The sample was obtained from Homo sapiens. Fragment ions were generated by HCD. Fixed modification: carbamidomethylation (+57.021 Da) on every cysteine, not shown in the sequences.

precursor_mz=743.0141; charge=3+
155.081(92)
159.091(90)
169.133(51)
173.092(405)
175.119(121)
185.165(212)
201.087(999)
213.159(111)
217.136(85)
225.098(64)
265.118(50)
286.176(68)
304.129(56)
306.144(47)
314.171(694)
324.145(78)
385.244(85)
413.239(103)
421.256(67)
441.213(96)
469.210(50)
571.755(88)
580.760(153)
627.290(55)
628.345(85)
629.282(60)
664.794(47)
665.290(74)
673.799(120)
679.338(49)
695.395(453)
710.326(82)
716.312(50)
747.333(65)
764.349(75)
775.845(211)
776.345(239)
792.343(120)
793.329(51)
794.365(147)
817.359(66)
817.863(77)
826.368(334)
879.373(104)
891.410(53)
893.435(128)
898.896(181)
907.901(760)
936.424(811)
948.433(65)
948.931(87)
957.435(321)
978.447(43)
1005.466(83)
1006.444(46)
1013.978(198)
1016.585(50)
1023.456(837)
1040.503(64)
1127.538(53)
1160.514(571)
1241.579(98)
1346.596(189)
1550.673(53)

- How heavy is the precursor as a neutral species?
  A neutral mass of 2226.020 Da follows from (m/z − 1.00728) × 3.

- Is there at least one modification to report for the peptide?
  None.

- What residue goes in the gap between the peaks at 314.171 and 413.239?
  The peaks are 99.068 apart, matching valine (V) with residue mass 99.068.

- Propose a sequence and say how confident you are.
  AELVYTGFWHSPECEFVR
Confidence in the match: near certain

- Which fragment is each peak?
  201.087 b2, 1023.456 y8, 936.424 y7, 907.901 y14^2, 314.171 b3, 1160.514 y9, 173.092 a2, 826.368 y13^2, 957.435 y15^2, 776.345 y12^2 13C, 185.165 LV-28 internal, 775.845 y12^2, 1013.978 y16^2, 1346.596 y10, 898.896 y14-18^2, 580.760 y9^2, 175.119 y1, 673.799 y10^2, 213.159 LV internal, 413.239 b4, 159.091 W immonium, 571.755 y9-18^2, 948.931 y15-18^2 13C, 385.244 a4, 710.326 y5, 324.145 WH internal, 817.863 y13-17^2, 665.290 y10-17^2, 286.176 a3, 421.256 y3, 817.359 y13-18^2, 747.333 y11^2, 948.433 y15-18^2, 225.098 HS internal, 1550.673 y12, 469.210 YTGF internal, 265.118 YT internal, 664.794 y10-18^2, 306.144 TGF internal